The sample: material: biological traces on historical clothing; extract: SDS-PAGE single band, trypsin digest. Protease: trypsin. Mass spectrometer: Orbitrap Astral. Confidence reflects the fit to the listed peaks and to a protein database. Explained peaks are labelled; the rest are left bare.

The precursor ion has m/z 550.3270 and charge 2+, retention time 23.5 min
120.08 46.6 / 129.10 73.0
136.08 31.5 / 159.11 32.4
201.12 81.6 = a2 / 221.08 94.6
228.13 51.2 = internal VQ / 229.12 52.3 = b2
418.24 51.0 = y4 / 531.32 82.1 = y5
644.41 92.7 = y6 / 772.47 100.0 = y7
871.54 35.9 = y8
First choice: EVVQLIAATR 0.99
Mods: none | Mass error: -0.2 ppm | Measured neutral mass: 1098.639 Da